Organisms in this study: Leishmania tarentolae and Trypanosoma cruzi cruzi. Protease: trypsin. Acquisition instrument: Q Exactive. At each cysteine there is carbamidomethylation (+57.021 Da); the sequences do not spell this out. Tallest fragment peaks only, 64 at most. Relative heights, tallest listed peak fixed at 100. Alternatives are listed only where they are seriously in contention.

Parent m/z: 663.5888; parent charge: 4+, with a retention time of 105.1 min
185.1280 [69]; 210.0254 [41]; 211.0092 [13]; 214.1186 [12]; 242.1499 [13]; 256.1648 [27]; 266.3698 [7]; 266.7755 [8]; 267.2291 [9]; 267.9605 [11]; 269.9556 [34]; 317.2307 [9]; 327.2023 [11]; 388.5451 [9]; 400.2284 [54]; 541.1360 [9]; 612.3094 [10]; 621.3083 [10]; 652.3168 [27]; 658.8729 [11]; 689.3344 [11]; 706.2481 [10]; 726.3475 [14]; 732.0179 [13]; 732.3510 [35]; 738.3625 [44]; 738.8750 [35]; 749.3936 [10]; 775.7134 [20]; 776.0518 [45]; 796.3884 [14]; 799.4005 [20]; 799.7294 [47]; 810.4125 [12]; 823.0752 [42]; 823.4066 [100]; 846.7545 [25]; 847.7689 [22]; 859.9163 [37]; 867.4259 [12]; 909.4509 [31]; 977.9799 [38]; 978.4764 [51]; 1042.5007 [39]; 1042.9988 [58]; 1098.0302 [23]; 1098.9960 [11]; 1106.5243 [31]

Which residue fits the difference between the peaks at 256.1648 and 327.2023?
Difference 71.0375, in line with alanine (A) (residue mass 71.0371).

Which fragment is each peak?
185.1280 = b2, 214.1186 = internal-AAA, 242.1499 = internal-IQ, 256.1648 = b3, 327.2023 = b4, 400.2284 = y3, 612.3094 = y5, 652.3168 = y17^3+, 738.3625 = y13^2+, 775.7134 = y20^3+, 776.0518 = y20^3+ iso1, 799.4005 = y21^3+, 799.7294 = y21^3+ iso1, 810.4125 = y7, 823.0752 = y22^3+, 823.4066 = y22^3+ iso1, 846.7545 = y23^3+, 859.9163 = y15^2+, 867.4259 = y8, 909.4509 = y16^2+, 977.9799 = y17^2+, 978.4764 = y17^2+ iso1, 1042.5007 = y18^2+, 1042.9988 = y18^2+ iso1, 1106.5243 = y19^2+

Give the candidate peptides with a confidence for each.
LAAAIQEHVQDAYRFAGPTPDQPR
Match probability: 0.99
Other contenders: none

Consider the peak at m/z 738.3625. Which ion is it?
m/z 738.3625 is assigned as y13^2+, that is, the last 13 residues (AYRFAGPTPDQPR), charge 2+.

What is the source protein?
30s ribosomal protein S17-like protein (LtaPh_3538600, A0A640KTH7, Leishmania tarentolae), residues 210 to 233 (not unique: other genes encoding it, 1).

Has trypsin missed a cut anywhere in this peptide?
1 missed, following R14.

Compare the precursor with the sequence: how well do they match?
Taking 663.5886 as the calculated m/z, the error equals +0.3 ppm.